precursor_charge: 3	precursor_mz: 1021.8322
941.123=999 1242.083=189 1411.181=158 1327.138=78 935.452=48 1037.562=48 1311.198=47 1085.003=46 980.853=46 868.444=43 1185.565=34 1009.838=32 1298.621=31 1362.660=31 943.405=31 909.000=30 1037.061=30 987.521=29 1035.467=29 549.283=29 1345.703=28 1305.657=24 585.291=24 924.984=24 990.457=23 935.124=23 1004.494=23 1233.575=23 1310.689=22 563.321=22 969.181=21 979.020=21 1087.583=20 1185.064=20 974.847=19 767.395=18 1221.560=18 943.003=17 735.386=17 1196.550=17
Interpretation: ELPAGINSIVAIASYTGYNQEDSVIM(ox)NR, carrying a sodium ion in place of a proton (+21.982 Da) at an undetermined site
Conf.: uncertain
Not ruled out: none
Precursor neutral mass: 3062.475 Da
Fragment ions:
941.123=999[y26^3] 1242.083=189[y22^2] 1411.181=158[y26^2] 1327.138=78[y24^2] 935.452=48[?] 1037.562=48[?] 1311.198=47[?] 1085.003=46[y19^2] 980.853=46[?] 868.444=43[?] 1185.565=34[y21^2 13C] 1009.838=32[?] 1298.621=31[y23^2] 1362.660=31[y25^2] 943.405=31[y16^2] 909.000=30[?] 1037.061=30[?] 987.521=29[?] 1035.467=29[y18^2] 549.283=29[y4] 1345.703=28[?] 1305.657=24[?] 585.291=24[?] 924.984=24[?] 990.457=23[?] 935.124=23[?] 1004.494=23[?] 1233.575=23[y22-NH3^2] 1310.689=22[?] 563.321=22[b6-H2O] 969.181=21[?] 979.020=21[?] 1087.583=20[?] 1185.064=20[y21^2] 974.847=19[?] 767.395=18[?] 1221.560=18[?] 943.003=17[?] 735.386=17[y6] 1196.550=17[?]

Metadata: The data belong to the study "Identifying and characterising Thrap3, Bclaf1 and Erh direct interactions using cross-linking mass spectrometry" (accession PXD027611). The analysed material came from Mus musculus. Conditions of this sample: strain: mouse embryonic stem cells; material: nuclear extract; treatment: DSSO cross-linking; extract: anti-ARID1A immunoprecipitation, high-pH reversed-phase fractionated. Proteins were subjected to digestion with trypsin. Mass spectrometer Orbitrap Fusion Lumos, fragmentation CID.